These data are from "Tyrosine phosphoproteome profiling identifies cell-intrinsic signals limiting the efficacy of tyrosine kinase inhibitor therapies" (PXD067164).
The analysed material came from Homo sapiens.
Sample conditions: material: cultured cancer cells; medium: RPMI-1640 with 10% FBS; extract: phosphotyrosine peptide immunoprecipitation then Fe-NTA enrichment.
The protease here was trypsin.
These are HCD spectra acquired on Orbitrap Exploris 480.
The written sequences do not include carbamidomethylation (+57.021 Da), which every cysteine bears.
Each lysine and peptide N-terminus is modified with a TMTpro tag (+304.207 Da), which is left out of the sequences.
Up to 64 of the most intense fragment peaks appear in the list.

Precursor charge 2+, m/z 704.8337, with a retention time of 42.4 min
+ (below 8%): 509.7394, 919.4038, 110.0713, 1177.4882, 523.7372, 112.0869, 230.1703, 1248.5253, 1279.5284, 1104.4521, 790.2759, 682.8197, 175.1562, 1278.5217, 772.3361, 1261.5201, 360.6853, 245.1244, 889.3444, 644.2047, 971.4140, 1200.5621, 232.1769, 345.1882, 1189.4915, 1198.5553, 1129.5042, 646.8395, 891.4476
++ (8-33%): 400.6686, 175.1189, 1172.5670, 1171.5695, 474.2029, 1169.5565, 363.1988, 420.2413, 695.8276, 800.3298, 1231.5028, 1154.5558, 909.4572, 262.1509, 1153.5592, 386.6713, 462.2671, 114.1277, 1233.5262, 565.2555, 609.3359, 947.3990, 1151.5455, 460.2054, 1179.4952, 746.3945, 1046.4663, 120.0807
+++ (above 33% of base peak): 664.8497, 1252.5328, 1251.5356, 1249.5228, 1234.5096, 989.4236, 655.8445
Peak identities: 110.07: immonium H, 112.09: immonium R-NH3, 120.08: immonium F, 175.12: y1+, 245.12: y2-NH3+, 262.15: y2+, 345.19: y3-H2O+, 363.20: y3+, 420.24: b1+, 462.27: y4+, 474.20: b4++, 523.74: b5++, 565.26: b6-H2O++, 609.34: y5+, 655.84: prec-H3PO4++, 695.83: prec-H2O++, 746.39: y6+, 772.34: a3+, 800.33: b3+, 919.40: a4+, 947.40: b4+, 971.41: y7-H2O+, 989.42: y7+, 1046.47: b5+, 1129.50: b6-H2O+
Rank 1: DY[+79.9663]HFVTSR (99%)
Formula: C54[13C]7H91N14[15N]2O20P
Explained intensity: 33%
Bond coverage: 7 of 7
Protein match: Disks large homolog 1 (DLG1, Q12959)
Location: 759-766
Precursor neutral mass: 1407.653 Da
Stretches of unproven order: none